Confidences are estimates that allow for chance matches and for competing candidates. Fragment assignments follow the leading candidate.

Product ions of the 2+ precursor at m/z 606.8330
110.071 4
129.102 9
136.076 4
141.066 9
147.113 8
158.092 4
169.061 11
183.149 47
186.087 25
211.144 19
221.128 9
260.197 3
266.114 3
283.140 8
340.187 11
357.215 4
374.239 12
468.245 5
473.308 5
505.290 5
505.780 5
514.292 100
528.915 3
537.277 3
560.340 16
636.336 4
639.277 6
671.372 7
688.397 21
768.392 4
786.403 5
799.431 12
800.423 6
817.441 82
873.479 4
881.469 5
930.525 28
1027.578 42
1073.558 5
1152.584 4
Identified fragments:
ion	m/z
y1+	147.113
y2+	260.197
y3+	374.239
y4+	473.308
y5+	560.340
y6+	688.397
y7+	817.441
y8+	930.525
y9+	1027.578
y9++	514.292
b2+	186.087
b3+	283.140
y1-H2O+	129.102
y3-NH3+	357.215
y6-NH3+	671.372
y7-H2O+	799.431
y9-H2O++	505.290
y9-NH3++	505.780
b2-NH3+	169.061
b3-NH3+	266.114
a2+	158.092
int. PI-CO	183.149
int. PI	211.144
int. PIE	340.187
int. PIEQ	468.245
Suggested sequence: ANPIEQSVNLK
Posterior probability: 0.99
Mods: none
Theoretical neutral mass: 1211.6510 Da
Error: +0.4 ppm
Bond coverage: 9 of 10
Protein: alpha-L-fucosidase (Amuc_0392, B2UNB9)
Taxon: Akkermansia muciniphila
Precursor neutral mass: 1211.651 Da

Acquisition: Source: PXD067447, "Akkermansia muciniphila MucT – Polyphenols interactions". The sample was taken from Akkermansia muciniphila ATCC BAA-835. The study examines how the gut bacterium Akkermansia muciniphila MucT adapts at the proteome level to dietary proanthocyanidins, with attention to iron acquisition and xenosiderophore uptake. Cultures were grown in basal medium with cranberry PACs, grape skin PACs, urolithin A or a vehicle control, in triplicate, and harvested after 12 and 21 hours. Experimental condition: strain: MucT (ATCC BAA-835); material: cells; medium: basal medium; treatment: vehicle control; time: 21 h. The protease used was trypsin. Acquisition details: instrument Orbitrap Exploris 480, fragmentation HCD.